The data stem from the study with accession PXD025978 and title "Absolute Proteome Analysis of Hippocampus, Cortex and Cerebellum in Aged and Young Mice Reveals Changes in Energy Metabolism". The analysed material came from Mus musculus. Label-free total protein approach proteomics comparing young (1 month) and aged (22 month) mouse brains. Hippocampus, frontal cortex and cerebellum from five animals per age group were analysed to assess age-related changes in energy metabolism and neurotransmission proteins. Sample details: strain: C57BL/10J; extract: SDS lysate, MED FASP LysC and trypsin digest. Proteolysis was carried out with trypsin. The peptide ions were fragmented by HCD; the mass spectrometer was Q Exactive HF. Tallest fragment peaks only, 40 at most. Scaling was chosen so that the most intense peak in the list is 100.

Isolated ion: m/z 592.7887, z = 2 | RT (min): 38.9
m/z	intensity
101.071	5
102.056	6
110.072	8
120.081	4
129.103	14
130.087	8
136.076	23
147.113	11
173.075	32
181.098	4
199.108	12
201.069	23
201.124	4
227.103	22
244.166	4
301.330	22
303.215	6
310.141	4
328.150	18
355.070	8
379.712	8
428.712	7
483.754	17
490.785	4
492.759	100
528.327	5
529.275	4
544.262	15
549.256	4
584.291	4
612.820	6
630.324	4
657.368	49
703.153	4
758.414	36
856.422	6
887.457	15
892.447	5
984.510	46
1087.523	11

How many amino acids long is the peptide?
It contains 10 residues.

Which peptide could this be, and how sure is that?
1. PCPETPQERK (99%)

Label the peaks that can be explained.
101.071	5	immonium Q
102.056	6	immonium E
110.072	8	?
120.081	4	?
129.103	14	y1-H2O
130.087	8	y1-NH3
136.076	23	?
147.113	11	y1
173.075	32	a2
181.098	4	internal TP-H2O
199.108	12	internal TP
201.069	23	b2
201.124	4	?
227.103	22	internal PE
244.166	4	?
301.330	22	?
303.215	6	y2
310.141	4	internal PET-H2O
328.150	18	internal PET
355.070	8	?
379.712	8	y6^2
428.712	7	?
483.754	17	y8-H2O^2
490.785	4	?
492.759	100	y8^2
528.327	5	?
529.275	4	?
544.262	15	y9^2
549.256	4	?
584.291	4	?
612.820	6	?
630.324	4	?
657.368	49	y5
703.153	4	?
758.414	36	y6
856.422	6	?
887.457	15	y7
892.447	5	?
984.510	46	y8
1087.523	11	y9